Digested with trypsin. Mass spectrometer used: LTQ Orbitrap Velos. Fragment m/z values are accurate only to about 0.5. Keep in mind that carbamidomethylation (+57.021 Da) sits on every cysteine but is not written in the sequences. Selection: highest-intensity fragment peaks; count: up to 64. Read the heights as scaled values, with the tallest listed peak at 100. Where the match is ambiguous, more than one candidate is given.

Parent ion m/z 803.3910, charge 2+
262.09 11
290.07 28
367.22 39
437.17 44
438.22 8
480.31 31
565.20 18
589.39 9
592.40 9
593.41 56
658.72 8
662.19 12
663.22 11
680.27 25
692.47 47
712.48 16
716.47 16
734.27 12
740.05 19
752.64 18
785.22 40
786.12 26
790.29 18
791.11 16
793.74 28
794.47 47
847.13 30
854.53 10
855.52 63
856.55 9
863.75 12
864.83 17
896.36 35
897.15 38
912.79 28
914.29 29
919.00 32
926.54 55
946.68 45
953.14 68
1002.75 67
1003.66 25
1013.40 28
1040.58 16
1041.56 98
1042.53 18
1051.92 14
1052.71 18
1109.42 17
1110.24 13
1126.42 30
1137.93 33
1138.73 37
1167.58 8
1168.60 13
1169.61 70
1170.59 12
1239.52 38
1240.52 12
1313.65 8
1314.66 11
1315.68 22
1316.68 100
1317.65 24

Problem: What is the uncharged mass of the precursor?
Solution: That works out to 1604.767 Da: (m/z − 1.00728) × 2.

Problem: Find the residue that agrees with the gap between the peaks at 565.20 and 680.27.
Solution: Measured gap 115.07 versus residue mass 115.03: a match to aspartate (D).

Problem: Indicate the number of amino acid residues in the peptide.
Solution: 13 residues long.

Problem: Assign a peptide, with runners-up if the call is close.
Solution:
1. CEFQDAYVLLSEK[Label:2H(4)]	confident

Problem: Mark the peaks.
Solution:
- a2, 262.09
- b2, 290.07
- y3, 367.22
- b3, 437.17
- b3 isotope, 438.22
- y4, 480.31
- b4, 565.20
- y5, 593.41
- y11^2, 658.72
- b5-18, 662.19
- b5, 680.27
- y6, 692.47
- b6-17, 734.27
- precursor-18^2, 794.47
- y7, 855.52
- y7 isotope, 856.55
- b7-18, 896.36
- b7, 914.29
- y8, 926.54
- b8, 1013.40
- y9, 1041.56
- y9 isotope, 1042.53
- b9-17, 1109.42
- b9-17 isotope, 1110.24
- b9, 1126.42
- y10, 1169.61
- y10 isotope, 1170.59
- b10, 1239.52
- b10 isotope, 1240.52
- y11, 1316.68
- y11 isotope, 1317.65

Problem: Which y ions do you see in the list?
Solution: y3, y4, y5, y6, y7, y8, y9, y10 and y11.